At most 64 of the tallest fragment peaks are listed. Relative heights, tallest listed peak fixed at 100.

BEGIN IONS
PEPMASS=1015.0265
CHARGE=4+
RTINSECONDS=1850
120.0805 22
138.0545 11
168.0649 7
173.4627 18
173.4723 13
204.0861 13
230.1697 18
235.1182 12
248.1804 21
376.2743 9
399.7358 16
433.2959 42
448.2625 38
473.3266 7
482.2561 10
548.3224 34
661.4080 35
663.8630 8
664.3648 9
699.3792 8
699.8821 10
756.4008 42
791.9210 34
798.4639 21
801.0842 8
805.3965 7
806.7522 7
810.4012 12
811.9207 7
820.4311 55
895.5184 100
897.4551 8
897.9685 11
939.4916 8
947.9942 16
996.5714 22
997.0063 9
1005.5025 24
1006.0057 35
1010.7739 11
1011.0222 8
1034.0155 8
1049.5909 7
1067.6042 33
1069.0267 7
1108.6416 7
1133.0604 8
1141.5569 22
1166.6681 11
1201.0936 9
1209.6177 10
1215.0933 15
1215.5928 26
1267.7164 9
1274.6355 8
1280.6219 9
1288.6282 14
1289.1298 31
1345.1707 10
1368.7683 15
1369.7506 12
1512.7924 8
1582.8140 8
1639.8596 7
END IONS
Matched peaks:
m/z 120.0805: F immonium
m/z 230.1697: cleaved tag
m/z 235.1182: internal-PH
m/z 376.2743: y1
m/z 399.7358: y5(2+)
m/z 433.2959: y2
m/z 448.2625: y6(2+)
m/z 482.2561: b2
m/z 548.3224: y3
m/z 661.4080: y4
m/z 663.8630: b9(2+)
m/z 664.3648: y16(3+)
m/z 699.3792: b10(2+)
m/z 699.8821: b10(2+) M+1
m/z 756.4008: b11(2+)
m/z 791.9210: b12(2+)
m/z 798.4639: y5
m/z 806.7522: y21(3+)
m/z 810.4012: b21(3+)
m/z 811.9207: b13-NH3(2+)
m/z 820.4311: b13(2+)
m/z 895.5184: y6
m/z 947.9942: b16(2+)
m/z 996.5714: y7
m/z 1005.5025: b17(2+)
m/z 1006.0057: b17(2+) M+1
m/z 1010.7739: prec-NH3(4+)
m/z 1011.0222: prec-NH3(4+) M+1
m/z 1034.0155: b18(2+)
m/z 1049.5909: y8-H2O
m/z 1067.6042: y8
m/z 1069.0267: b19-NH3(2+)
m/z 1108.6416: b7
m/z 1141.5569: b20(2+)
m/z 1166.6681: y9
m/z 1209.6177: y21(2+)
m/z 1215.0933: b21(2+)
m/z 1215.5928: b21(2+) M+1
m/z 1267.7164: y10
m/z 1288.6282: b22(2+)
m/z 1289.1298: b22(2+) M+1
m/z 1345.1707: b23(2+)
m/z 1368.7683: y11
m/z 1639.8596: b13
Candidate sequences:
  (+229.16)-HDRPFLLSMANAGPGTN(+0.98)GSQFFITTVATPHLDGK(+229.16) | 0.98
Modifications: a TMT 6/10/11-plex tag on the N-terminus, deamidation on N17 and a TMT 6/10/11-plex tag on K34
Formula: C176[13C]8H284N46[15N]2O53S
Theoretical neutral mass: 4056.0933 Da
Mass error: -4.0 ppm
Intensity explained: 82%
Cleavages seen: 24 of 33
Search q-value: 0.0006
Source protein: peptidylprolyl isomerase (CTHT_0046150, G0S9J9)
Position in protein: 113-146

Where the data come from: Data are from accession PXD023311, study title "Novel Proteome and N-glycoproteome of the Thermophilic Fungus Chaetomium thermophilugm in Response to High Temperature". Source species: Thermochaetoides thermophila. Recorded for this sample: strain: CGMCC 3.17990; material: mycelium; medium: CCM medium; time: 3 days growth; temperature: 30, 50 and 55 °C mixed in one TMT set; fraction: 16. Enzyme used for proteolysis: trypsin. MS instrument: Q Exactive Plus | fragmentation: HCD.